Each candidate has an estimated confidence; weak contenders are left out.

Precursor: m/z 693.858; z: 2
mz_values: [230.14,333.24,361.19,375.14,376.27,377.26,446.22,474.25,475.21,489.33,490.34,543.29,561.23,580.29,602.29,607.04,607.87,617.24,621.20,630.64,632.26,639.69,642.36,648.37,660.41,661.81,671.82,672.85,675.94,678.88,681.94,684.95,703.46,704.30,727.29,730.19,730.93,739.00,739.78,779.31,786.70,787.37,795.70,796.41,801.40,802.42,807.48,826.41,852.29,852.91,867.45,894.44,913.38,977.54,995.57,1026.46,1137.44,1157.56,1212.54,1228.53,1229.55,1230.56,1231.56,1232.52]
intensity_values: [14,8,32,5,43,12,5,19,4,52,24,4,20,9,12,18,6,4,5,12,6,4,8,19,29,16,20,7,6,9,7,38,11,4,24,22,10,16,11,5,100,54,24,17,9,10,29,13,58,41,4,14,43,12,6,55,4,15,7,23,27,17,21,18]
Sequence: (tmt)-MLSVFSTC(cam)GR, confident
Mods: a TMT 6/10/11-plex tag on the N-terminus and carbamidomethylation on C8
Formula: C56[13C]4H100N15[15N]O17S2
Matched intensity: 32%
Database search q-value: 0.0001
Taxon: Homo sapiens
Observed mass: 1385.701 Da
Residues the ladder does not order: C8-G9
Fragment matches: 580.29 y5; 727.29 y6; 826.41 y7; 913.38 y8; 1026.46 y9; 361.19 b1; 474.25 b2; 561.23 b3; 660.41 b4; 807.48 b5; 894.44 b6; 995.57 b7; 1212.54 b9; 375.14 y3-NH3; 543.29 b3-H2O; 642.36 b4-H2O; 977.54 b7-H2O; 1137.44 b8-H2O; 333.24 a1; 446.22 a2; 632.26 a4; 684.95 parent-H2O++

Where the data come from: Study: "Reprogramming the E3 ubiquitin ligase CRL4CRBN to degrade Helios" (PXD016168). The sample was prepared from Homo sapiens. Cleavage enzyme: trypsin. Precursors were fragmented using CID; instrument: Orbitrap Fusion Lumos. Fragments were measured at unit resolution, so match them within 0.5 m/z.